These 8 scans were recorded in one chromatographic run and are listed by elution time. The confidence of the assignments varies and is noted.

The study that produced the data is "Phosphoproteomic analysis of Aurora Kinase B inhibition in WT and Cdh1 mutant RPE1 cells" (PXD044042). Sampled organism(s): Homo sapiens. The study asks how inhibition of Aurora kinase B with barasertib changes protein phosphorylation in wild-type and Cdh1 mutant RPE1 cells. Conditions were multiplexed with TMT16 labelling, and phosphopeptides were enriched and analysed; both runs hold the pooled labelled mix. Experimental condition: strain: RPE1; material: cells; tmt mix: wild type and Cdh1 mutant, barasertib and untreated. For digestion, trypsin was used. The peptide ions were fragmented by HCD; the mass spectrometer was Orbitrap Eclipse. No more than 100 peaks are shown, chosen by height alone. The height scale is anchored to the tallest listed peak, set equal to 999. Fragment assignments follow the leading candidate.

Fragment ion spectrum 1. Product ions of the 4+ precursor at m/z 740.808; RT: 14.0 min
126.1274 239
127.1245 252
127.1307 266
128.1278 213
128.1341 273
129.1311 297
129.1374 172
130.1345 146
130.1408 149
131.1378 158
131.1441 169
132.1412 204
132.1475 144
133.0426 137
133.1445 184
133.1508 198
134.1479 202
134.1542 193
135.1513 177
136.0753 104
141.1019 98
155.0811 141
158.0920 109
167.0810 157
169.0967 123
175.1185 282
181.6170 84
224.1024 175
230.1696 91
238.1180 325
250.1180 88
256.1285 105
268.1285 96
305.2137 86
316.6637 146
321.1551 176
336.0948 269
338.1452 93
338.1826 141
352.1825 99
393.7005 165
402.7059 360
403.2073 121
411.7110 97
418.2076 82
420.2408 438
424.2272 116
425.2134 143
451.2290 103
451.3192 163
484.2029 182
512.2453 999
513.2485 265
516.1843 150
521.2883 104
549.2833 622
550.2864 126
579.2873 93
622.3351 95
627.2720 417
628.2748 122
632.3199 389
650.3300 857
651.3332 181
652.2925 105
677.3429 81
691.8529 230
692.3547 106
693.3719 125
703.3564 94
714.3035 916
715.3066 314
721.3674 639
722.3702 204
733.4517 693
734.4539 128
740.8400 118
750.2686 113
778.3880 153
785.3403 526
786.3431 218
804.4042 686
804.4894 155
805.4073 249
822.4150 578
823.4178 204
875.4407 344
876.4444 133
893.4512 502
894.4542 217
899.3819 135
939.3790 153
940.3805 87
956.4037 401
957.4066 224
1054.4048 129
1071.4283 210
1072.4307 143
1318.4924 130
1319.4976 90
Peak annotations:
126.1274  tag reporter
127.1245  tag reporter
127.1307  tag reporter
128.1278  tag reporter
128.1341  tag reporter
129.1311  tag reporter
129.1374  tag reporter
130.1345  tag reporter
130.1408  tag reporter
131.1378  tag reporter
131.1441  tag reporter
132.1412  tag reporter
132.1475  tag reporter
133.0426  imm. C(cam)
133.1445  tag reporter
133.1508  tag reporter
134.1479  tag reporter
134.1542  tag reporter
135.1513  tag reporter
136.0753  imm. Y
141.1019  internal AP-CO
158.0920  y1-NH3
169.0967  internal AP
175.1185  y1
305.2137  intact tag
321.1551  y2-NH3
336.0948  internal PAS[+79.9663]
338.1826  y2
420.2408  b1
425.2134  y3
512.2453  y4
513.2485  y4 M+1
521.2883  a2
549.2833  b2
550.2864  b2 M+1
622.3351  a3
627.2720  y5
628.2748  y5 M+1
632.3199  b3-H2O
650.3300  b3
651.3332  b3 M+1
693.3719  a4
703.3564  b4-H2O
714.3035  y6
715.3066  y6 M+1
721.3674  b4
722.3702  b4 M+1
785.3403  y7
786.3431  y7 M+1
804.4042  b5-H2O
805.4073  b5-H2O M+1
822.4150  b5
823.4178  b5 M+1
875.4407  b6-H2O
876.4444  b6-H2O M+1
893.4512  b6
894.4542  b6 M+1
899.3819  y8
939.3790  y9-NH3
940.3805  y9-NH3 M+1
956.4037  y9
957.4066  y9 M+1
1054.4048  y10-NH3
1071.4283  y10
1072.4307  y10 M+1
1318.4924  y12
1319.4976  y12 M+1
Sequence: [+304.2071]-DETATAPAS[+79.9663]PTTDSC[+57.0215]DGNASDSSYR (90%)
Molecular formula: C108[13C]7H180N31[15N]2O54PS; Bonds covered: 17 of 24; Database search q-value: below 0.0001; Taxon: Homo sapiens; Measured neutral mass: 2959.203 Da; Order not fixed by the main ion series: P7-D13, S14-C15

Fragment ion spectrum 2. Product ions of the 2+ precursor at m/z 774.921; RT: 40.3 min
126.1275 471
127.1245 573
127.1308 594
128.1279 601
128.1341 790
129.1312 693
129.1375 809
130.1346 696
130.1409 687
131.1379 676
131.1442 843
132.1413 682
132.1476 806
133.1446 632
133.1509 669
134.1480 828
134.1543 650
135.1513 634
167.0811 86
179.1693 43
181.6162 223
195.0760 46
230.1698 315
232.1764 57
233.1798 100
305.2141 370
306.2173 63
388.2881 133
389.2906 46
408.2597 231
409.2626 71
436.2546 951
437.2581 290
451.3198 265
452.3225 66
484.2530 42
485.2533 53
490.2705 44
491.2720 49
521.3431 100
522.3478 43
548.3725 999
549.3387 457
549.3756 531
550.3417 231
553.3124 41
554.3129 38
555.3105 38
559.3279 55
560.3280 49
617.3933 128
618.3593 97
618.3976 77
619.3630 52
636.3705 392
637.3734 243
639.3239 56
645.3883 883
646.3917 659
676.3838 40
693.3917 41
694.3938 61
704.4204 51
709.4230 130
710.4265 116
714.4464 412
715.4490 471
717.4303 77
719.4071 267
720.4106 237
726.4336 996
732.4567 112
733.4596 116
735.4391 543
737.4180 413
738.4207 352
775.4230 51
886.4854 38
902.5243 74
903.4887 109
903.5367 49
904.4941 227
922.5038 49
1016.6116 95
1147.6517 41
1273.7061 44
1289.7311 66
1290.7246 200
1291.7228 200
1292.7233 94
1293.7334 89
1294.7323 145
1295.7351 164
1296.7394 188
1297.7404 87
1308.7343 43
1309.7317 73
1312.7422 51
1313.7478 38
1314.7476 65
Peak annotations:
126.1275  tag reporter
127.1245  tag reporter
127.1308  tag reporter
128.1279  tag reporter
128.1341  tag reporter
129.1312  tag reporter
129.1375  tag reporter
130.1346  tag reporter
130.1409  tag reporter
131.1379  tag reporter
131.1442  tag reporter
132.1413  tag reporter
132.1476  tag reporter
133.1446  tag reporter
133.1509  tag reporter
134.1480  tag reporter
134.1543  tag reporter
135.1513  tag reporter
305.2141  intact tag
306.2173  intact tag M+1
408.2597  a1
409.2626  a1 M+1
436.2546  b1
437.2581  b1 M+1
451.3198  y1
452.3225  y1 M+1
521.3431  a2
522.3478  a2 M+1
548.3725  y2
549.3387  b2
549.3756  y2 M+1
550.3417  b2 M+1
617.3933  y3-H3PO4
618.3593  b3-H2O
618.3976  y3-H3PO4 M+1
619.3630  b3-H2O M+1
636.3705  b3
637.3734  b3 M+1
709.4230  a4
710.4265  a4 M+1
714.4464  y4-H3PO4
719.4071  b4-H2O
720.4106  b4-H2O M+1
737.4180  b4
738.4207  b4 M+1
902.5243  y6-H3PO4
903.4887  b6-H3PO4
Sequence: [+304.2071]-MISTPS[+79.9663]PK[+304.2071] (99%)
Molecular formula: C53[13C]14H116N11[15N]4O21PS; Bonds covered: 6 of 7; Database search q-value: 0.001; Taxon: Homo sapiens; Measured neutral mass: 1547.827 Da; Order not fixed by the main ion series: P5-S6

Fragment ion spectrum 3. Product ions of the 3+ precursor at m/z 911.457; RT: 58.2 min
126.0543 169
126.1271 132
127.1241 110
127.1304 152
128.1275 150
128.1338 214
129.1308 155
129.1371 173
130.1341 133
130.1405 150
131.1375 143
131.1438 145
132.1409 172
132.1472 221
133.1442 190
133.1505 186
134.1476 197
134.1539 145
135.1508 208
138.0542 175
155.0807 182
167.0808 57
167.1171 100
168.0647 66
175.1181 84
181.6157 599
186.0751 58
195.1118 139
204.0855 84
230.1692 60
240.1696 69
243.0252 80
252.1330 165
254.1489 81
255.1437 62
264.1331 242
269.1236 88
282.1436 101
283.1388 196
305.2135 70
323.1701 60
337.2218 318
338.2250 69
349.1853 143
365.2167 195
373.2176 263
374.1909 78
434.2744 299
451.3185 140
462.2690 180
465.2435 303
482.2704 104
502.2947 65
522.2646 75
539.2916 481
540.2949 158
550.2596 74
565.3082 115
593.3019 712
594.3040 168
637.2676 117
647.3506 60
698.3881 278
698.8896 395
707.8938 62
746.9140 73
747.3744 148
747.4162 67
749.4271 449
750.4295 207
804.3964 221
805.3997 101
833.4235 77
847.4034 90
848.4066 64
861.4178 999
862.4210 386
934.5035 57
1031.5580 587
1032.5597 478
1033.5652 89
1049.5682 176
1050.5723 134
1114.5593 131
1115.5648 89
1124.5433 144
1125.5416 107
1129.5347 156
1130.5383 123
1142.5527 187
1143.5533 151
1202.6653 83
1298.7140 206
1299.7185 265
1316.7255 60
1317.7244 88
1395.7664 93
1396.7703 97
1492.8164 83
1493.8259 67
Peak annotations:
126.1271  tag reporter
127.1241  tag reporter
127.1304  tag reporter
128.1275  tag reporter
128.1338  tag reporter
129.1308  tag reporter
129.1371  tag reporter
130.1341  tag reporter
130.1405  tag reporter
131.1375  tag reporter
131.1438  tag reporter
132.1409  tag reporter
132.1472  tag reporter
133.1442  tag reporter
133.1505  tag reporter
134.1476  tag reporter
134.1539  tag reporter
135.1508  tag reporter
155.0807  internal PG
167.1171  internal PP-CO
175.1181  y1
195.1118  internal PP
252.1330  internal GPP
264.1331  internal PPS-H2O
269.1236  internal PGGG
282.1436  internal PPS
283.1388  internal QPG
305.2135  intact tag
349.1853  internal PPPG
365.2167  internal PPGI
373.2176  y3
462.2690  internal PPPGI
465.2435  b1
539.2916  y5-H3PO4
540.2949  y5-H3PO4 M+1
565.3082  a2
593.3019  b2
594.3040  b2 M+1
637.2676  y5
698.3881  y14-H3PO4++
698.8896  y14-H3PO4++ M+1
746.9140  y15-H3PO4++
747.3744  b4
747.4162  y15-H3PO4++ M+1
749.4271  y7-H3PO4
750.4295  y7-H3PO4 M+1
804.3964  b5
805.3997  b5 M+1
833.4235  a6
847.4034  y7
848.4066  y7 M+1
861.4178  b6
862.4210  b6 M+1
934.5035  y9-H3PO4
1031.5580  y10-H3PO4
1032.5597  y10-H3PO4 M+1
1033.5652  y10-H3PO4 M+2
1114.5593  a9
1115.5648  a9 M+1
1124.5433  b9-H2O
1125.5416  b9-H2O M+1
1129.5347  y10
1130.5383  y10 M+1
1142.5527  b9
1143.5533  b9 M+1
1298.7140  y13-H3PO4
1299.7185  y13-H3PO4 M+1
1395.7664  y14-H3PO4
1396.7703  y14-H3PO4 M+1
1492.8164  y15-H3PO4
1493.8259  y15-H3PO4 M+1
Sequence: [+304.2071]-C[+57.0215]QPGGGPPSPPPGIPGQPLPS[+79.9663]PTR (99%)
Molecular formula: C111[13C]7H188N31[15N]2O37PS; Bonds covered: 11 of 23; Taxon: Homo sapiens; Measured neutral mass: 2731.349 Da; Order not fixed by the main ion series: P3-G4, P7-S9, P10-I14, P15-Q17, P18-L19, P20-S21, P22-T23

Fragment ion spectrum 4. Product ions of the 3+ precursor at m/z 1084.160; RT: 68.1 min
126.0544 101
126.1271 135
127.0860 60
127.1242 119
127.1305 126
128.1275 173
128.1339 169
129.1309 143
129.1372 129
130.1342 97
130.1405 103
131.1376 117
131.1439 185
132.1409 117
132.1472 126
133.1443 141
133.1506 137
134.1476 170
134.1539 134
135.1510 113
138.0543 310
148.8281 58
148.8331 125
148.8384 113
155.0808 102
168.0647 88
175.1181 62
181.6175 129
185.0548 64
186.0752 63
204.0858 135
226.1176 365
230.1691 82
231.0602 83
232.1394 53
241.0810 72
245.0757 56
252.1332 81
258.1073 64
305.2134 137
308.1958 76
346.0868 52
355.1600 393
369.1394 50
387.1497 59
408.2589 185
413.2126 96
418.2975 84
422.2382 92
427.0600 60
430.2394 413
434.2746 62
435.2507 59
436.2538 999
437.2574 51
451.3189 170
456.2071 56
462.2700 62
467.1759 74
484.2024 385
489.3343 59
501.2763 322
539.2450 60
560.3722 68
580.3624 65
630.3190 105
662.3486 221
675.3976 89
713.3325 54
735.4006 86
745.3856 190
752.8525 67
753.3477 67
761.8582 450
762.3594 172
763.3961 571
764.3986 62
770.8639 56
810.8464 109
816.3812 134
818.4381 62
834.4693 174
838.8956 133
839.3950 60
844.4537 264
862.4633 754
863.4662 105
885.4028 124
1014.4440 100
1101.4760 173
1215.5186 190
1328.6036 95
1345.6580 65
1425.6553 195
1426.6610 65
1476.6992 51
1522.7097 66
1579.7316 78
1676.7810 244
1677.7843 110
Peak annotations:
126.1271  tag reporter
127.0860  internal PG-CO
127.1242  tag reporter
127.1305  tag reporter
128.1275  tag reporter
128.1339  tag reporter
129.1309  tag reporter
129.1372  tag reporter
130.1342  tag reporter
130.1405  tag reporter
131.1376  tag reporter
131.1439  tag reporter
132.1409  tag reporter
132.1472  tag reporter
133.1443  tag reporter
133.1506  tag reporter
134.1476  tag reporter
134.1539  tag reporter
135.1510  tag reporter
155.0808  internal PG
175.1181  y1
226.1176  internal PQ
232.1394  y2
252.1332  internal PGP
258.1073  internal QE
305.2134  intact tag
308.1958  internal PPL
355.1600  internal PQE
369.1394  internal QEE-H2O
387.1497  internal QEE
408.2589  a1
413.2126  y4-NH3
422.2382  internal PPLN
430.2394  y4
436.2538  b1
437.2574  b1 M+1
462.2700  internal PGPPL
484.2024  internal PQEE
501.2763  y5
630.3190  y6
662.3486  b3
713.3325  y14-H3PO4++
735.4006  a4
745.3856  b4-H2O
761.8582  y15-H3PO4++
762.3594  y15-H3PO4++ M+1
763.3961  b4
764.3986  b4 M+1
810.8464  y15++
816.3812  y8
834.4693  a5
838.8956  y17-H3PO4++
839.3950  y17-H3PO4++ M+1
844.4537  b5-H2O
862.4633  b5
863.4662  b5 M+1
885.4028  y9-H3PO4
1014.4440  y10-H3PO4
1101.4760  y11-H3PO4
1215.5186  y12-H3PO4
1328.6036  y13-H3PO4
1345.6580  b9
1425.6553  y14-H3PO4
1426.6610  y14-H3PO4 M+1
1476.6992  b10
1522.7097  y15-H3PO4
1579.7316  y16-H3PO4
1676.7810  y17-H3PO4
1677.7843  y17-H3PO4 M+1
Sequence: [+304.2071]-MPETVPQEEMPGPPLNSES[+79.9663]GEEAPTGR (98%)
Molecular formula: C127[13C]7H214N33[15N]2O52PS2; Bonds covered: 13 of 26; Taxon: Homo sapiens; Measured neutral mass: 3249.458 Da; Order not fixed by the main ion series: P2-E3, P6-E9, P11-G12, P13-S19, G20-E21, P24-T25

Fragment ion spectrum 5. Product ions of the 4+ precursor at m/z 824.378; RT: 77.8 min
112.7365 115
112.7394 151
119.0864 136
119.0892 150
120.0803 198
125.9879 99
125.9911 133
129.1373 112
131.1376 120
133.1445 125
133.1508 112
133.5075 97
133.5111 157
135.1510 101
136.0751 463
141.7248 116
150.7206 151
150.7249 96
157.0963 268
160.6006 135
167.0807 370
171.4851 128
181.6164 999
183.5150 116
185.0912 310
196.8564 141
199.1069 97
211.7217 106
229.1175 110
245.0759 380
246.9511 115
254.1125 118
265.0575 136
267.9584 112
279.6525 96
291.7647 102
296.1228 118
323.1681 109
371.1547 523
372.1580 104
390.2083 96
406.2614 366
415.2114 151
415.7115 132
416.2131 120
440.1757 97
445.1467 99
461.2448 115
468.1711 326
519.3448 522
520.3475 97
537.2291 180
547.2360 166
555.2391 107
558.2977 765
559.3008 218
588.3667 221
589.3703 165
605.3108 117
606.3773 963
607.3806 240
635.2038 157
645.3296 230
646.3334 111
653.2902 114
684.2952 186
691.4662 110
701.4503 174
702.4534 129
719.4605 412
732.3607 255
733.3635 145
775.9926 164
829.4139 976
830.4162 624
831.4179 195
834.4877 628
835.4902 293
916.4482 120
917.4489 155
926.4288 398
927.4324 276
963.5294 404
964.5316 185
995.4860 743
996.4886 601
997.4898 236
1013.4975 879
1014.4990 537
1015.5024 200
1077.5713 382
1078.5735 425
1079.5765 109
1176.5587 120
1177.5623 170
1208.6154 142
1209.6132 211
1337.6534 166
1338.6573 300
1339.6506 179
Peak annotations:
120.0803  imm. F
129.1373  tag reporter
131.1376  tag reporter
133.1445  tag reporter
133.1508  tag reporter
135.1510  tag reporter
136.0751  imm. Y
157.0963  internal PS-CO
167.0807  internal PS-H2O
185.0912  internal PS
199.1069  internal PT
229.1175  internal ID
245.0759  internal DE
265.0575  internal PS[+79.9663]
279.6525  y6++
323.1681  y7++
371.1547  internal PTGD
372.1580  internal PTGD M+1
390.2083  y4
406.2614  b1
415.2114  y9++
415.7115  y9++ M+1
416.2131  y9++ M+2
461.2448  y5
519.3448  b2
520.3475  b2 M+1
558.2977  y6
559.3008  y6 M+1
588.3667  b3-H2O
589.3703  b3-H2O M+1
606.3773  b3
607.3806  b3 M+1
635.2038  internal PS[+79.9663]PTGD
645.3296  y7
646.3334  y7 M+1
691.4662  a4
701.4503  b4-H2O
702.4534  b4-H2O M+1
719.4605  b4
732.3607  y8
733.3635  y8 M+1
829.4139  y9
830.4162  y9 M+1
831.4179  y9 M+2
834.4877  b5
835.4902  b5 M+1
916.4482  y10
963.5294  b6
964.5316  b6 M+1
995.4860  y11-H2O
996.4886  y11-H2O M+1
997.4898  y11-H2O M+2
1013.4975  y11
1014.4990  y11 M+1
1015.5024  y11 M+2
1077.5713  b7
1078.5735  b7 M+1
1079.5765  b7 M+2
1176.5587  y12
1177.5623  y12 M+1
1208.6154  b8
1209.6132  b8 M+1
1337.6534  b9
Sequence: [+304.2071]-TISIDENMEPS[+79.9663]PTGDFYPSPSSPAAGSR (85%); alternatively [+304.2071]-TISIDENMEPSPT[+79.9663]GDFYPSPSSPAAGSR (10%)
Molecular formula: C132[13C]7H214N33[15N]2O53PS; Bonds covered: 18 of 27; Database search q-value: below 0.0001; Taxon: Homo sapiens; Measured neutral mass: 3293.483 Da; Order not fixed by the main ion series: P10-F16, A25-R28

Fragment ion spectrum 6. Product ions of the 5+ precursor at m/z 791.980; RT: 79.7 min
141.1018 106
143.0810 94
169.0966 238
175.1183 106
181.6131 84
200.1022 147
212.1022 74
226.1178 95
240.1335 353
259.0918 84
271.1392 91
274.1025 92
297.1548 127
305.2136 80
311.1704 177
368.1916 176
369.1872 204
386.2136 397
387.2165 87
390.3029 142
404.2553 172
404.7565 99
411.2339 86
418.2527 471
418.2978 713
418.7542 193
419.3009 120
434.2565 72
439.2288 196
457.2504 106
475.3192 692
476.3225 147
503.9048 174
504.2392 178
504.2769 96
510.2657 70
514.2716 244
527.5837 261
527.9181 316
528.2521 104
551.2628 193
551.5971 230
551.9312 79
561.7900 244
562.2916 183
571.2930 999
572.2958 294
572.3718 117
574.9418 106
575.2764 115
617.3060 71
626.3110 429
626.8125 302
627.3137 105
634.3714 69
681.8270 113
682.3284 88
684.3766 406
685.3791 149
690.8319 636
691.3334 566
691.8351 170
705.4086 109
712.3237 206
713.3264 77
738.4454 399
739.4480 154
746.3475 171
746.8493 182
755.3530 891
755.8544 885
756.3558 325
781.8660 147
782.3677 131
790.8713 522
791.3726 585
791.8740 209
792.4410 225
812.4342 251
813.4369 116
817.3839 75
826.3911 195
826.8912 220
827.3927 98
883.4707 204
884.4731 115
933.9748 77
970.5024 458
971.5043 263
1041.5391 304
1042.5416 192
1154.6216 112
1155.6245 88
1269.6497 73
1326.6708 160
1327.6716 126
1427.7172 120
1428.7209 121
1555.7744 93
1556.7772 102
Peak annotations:
141.1018  internal AP-CO
143.0810  internal AA
169.0966  internal AP
175.1183  y1
200.1022  internal AQ
212.1022  internal PN
226.1178  internal GAP
240.1335  internal APA
259.0918  internal EE
271.1392  internal AAAG
274.1025  internal TGD
297.1548  internal AGAP
305.2136  intact tag
311.1704  internal APAA
368.1916  internal PAAAG
369.1872  y3-NH3
386.2136  y3
387.2165  y3 M+1
390.3029  a1
418.2978  b1
419.3009  b1 M+1
439.2288  internal PAAAGA
457.2504  y4
475.3192  b2
476.3225  b2 M+1
514.2716  y5
571.2930  y6
572.2958  y6 M+1
572.3718  b3
684.3766  y7
685.3791  y7 M+1
738.4454  b5-H3PO4
739.4480  b5-H3PO4 M+1
812.4342  y8
813.4369  y8 M+1
883.4707  y9
884.4731  y9 M+1
970.5024  y10
971.5043  y10 M+1
1041.5391  y11
1042.5416  y11 M+1
1154.6216  y12
1155.6245  y12 M+1
1269.6497  y13
1326.6708  y14
1327.6716  y14 M+1
1427.7172  y15
1428.7209  y15 M+1
1555.7744  y17
1556.7772  y17 M+1
Sequence: [+304.2071]-IGPPS[+79.9663]PGDDEEEAAAAAGAPAAAGATGDLASAQLGGAPNR (99%)
Molecular formula: C156[13C]7H261N46[15N]2O64P; Bonds covered: 18 of 39; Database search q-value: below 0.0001; Taxon: Homo sapiens; Measured neutral mass: 3954.864 Da; Order not fixed by the main ion series: P4-A23, G24-A25, P38-N39

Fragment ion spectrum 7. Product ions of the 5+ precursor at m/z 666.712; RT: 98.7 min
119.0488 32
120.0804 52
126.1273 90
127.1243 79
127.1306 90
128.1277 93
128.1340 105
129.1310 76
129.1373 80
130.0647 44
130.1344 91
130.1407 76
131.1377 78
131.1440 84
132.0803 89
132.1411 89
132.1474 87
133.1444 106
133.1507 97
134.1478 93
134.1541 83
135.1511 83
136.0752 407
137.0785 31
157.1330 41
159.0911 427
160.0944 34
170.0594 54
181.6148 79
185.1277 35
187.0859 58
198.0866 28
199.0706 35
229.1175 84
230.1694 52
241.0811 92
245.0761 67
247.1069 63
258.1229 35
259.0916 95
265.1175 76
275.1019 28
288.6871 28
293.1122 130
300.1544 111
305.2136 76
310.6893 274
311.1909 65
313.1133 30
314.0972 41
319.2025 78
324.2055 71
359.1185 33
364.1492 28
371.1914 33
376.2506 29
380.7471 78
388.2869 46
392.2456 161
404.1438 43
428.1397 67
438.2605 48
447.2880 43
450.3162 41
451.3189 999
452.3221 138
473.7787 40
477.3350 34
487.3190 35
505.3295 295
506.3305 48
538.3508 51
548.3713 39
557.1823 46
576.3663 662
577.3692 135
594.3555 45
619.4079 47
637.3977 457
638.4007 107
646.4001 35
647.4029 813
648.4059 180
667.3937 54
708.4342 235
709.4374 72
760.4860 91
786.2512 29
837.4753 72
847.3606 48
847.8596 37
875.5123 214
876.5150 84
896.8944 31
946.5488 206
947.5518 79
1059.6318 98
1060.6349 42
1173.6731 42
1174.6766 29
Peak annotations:
126.1273  tag reporter
127.1243  tag reporter
127.1306  tag reporter
128.1277  tag reporter
128.1340  tag reporter
129.1310  tag reporter
129.1373  tag reporter
130.1344  tag reporter
130.1407  tag reporter
131.1377  tag reporter
131.1440  tag reporter
132.1411  tag reporter
132.1474  tag reporter
133.1444  tag reporter
133.1507  tag reporter
134.1478  tag reporter
134.1541  tag reporter
135.1511  tag reporter
136.0752  imm. Y
137.0785  imm. Y M+1
157.1330  internal LA-CO
159.0911  imm. W
160.0944  imm. W M+1
185.1277  internal LA
229.1175  internal LD
241.0811  internal EE-H2O
245.0761  internal DE
258.1229  internal AW
259.0916  internal EE
265.1175  internal EY-CO
275.1019  internal EY-H2O
293.1122  internal EY
300.1544  internal ALD
305.2136  intact tag
310.6893  y2-NH3++
311.1909  y2-NH3++ M+1
319.2025  y2++
359.1185  internal DEN
364.1492  internal YEA
371.1914  internal AALD
392.2456  b1
451.3189  y1
452.3221  y1 M+1
477.3350  a2
487.3190  b2-H2O
505.3295  b2
506.3305  b2 M+1
548.3713  a3
576.3663  b3
577.3692  b3 M+1
619.4079  a4
637.3977  y2
638.4007  y2 M+1
647.4029  b4
648.4059  b4 M+1
708.4342  y3
709.4374  y3 M+1
760.4860  b5
837.4753  y4
875.5123  b6
876.5150  b6 M+1
946.5488  b7
947.5518  b7 M+1
1059.6318  b8
1060.6349  b8 M+1
1173.6731  b9
1174.6766  b9 M+1
Sequence: [+304.2071]-SLAALDALNT[+79.9663]DDENDEEEYEAWK[+304.2071] (80%); alternatively [+304.2071]-SLAALDALNTDDENDEEEY[+79.9663]EAWK[+304.2071] (15%)
Taxon: Homo sapiens; Measured neutral mass: 3328.524 Da

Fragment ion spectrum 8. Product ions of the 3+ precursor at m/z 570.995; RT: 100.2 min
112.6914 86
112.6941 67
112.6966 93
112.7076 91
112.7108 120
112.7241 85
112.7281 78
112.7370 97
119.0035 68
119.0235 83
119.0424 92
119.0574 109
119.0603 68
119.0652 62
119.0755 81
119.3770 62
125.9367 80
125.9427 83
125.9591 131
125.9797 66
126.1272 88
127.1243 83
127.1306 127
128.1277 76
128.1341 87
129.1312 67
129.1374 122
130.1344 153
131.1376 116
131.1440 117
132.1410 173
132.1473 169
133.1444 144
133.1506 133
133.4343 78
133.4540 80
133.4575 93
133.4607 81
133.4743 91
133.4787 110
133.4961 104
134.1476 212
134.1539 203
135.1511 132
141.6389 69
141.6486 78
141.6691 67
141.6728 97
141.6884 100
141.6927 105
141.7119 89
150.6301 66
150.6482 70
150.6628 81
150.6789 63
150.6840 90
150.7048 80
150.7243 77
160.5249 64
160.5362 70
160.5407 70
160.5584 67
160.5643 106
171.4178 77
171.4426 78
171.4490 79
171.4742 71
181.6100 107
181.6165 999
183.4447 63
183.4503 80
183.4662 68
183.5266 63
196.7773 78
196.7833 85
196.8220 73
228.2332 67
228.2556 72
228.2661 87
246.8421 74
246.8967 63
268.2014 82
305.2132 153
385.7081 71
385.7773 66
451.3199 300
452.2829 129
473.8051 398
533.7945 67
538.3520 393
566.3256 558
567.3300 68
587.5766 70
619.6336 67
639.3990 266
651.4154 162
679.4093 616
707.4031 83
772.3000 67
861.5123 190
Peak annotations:
126.1272  tag reporter
127.1243  tag reporter
127.1306  tag reporter
128.1277  tag reporter
128.1341  tag reporter
129.1312  tag reporter
129.1374  tag reporter
130.1344  tag reporter
131.1376  tag reporter
131.1440  tag reporter
132.1410  tag reporter
132.1473  tag reporter
133.1444  tag reporter
133.1506  tag reporter
134.1476  tag reporter
134.1539  tag reporter
135.1511  tag reporter
305.2132  intact tag
451.3199  y1
452.2829  b1
538.3520  y2
566.3256  b2
567.3300  b2 M+1
639.3990  y3
651.4154  a3
679.4093  b3
861.5123  b5-H3PO4
Sequence: [+304.2071]-FNLIS[+79.9663]LTSK[+304.2071] (99%)
Molecular formula: C63[13C]14H130N13[15N]4O23P; Bonds covered: 6 of 8; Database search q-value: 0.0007; Taxon: Homo sapiens; Measured neutral mass: 1709.963 Da; Order not fixed by the main ion series: I4-L6